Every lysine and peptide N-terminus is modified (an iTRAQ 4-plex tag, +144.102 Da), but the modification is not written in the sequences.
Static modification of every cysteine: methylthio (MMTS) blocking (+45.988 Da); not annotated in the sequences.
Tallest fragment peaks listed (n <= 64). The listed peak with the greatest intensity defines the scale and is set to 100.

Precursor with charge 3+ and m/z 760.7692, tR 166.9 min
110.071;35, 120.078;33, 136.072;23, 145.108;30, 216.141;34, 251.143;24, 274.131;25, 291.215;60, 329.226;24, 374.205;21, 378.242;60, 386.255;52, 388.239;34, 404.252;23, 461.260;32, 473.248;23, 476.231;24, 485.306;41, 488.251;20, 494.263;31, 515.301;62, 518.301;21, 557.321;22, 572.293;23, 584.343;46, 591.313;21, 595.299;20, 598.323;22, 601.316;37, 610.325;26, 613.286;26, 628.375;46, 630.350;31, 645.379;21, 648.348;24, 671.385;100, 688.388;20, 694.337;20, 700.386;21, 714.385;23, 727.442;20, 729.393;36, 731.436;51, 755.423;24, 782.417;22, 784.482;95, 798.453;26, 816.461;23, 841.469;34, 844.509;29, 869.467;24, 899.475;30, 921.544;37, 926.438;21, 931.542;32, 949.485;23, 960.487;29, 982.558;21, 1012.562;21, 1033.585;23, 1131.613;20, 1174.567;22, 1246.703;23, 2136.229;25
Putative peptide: ALGVADIFLSDLHGVLHSK (prob. 99%)
Modifications: only the fixed ones; Precursor error: -1.0 ppm; Matched intensity: 34%; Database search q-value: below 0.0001; Protein match: Malate dehydrogenase (DN052_04360, A0A2W1K5N7); Protein positions: 213-231; Precursor neutral mass: 2279.286 Da
What each peak is:
immonium H 110.071
immonium F 120.078
tag ion 145.108
y1 291.215
b2 329.226
y2 378.242
b3 386.255
y3 515.301
y10-NH3^2 610.325
b6 671.385
b7 784.482
y7 921.544
b8 931.542
b11 1246.703

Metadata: The sample originates from Acidithiobacillus ferrooxidans ATCC 53993. Cells washed, sonicated; proteins precipitated, reduced (TCEP), alkylated (MMTS), trypsin-digested, iTRAQ 4-plex labelled (114 control, 115 adapted 100 mM CdSO4, 116 75 mM CdSO4 shock), pooled; nanoLC C18 250 min gradient, TripleTOF 5600 IDA. Sample conditions: strain: ATCC 53993; material: cells; itraq mix: control (114), adapted to 100 mM CdSO4 (115), 60 min shock in 75 mM CdSO4 (116). enzyme=trypsin. These spectra were measured on TripleTOF 5600.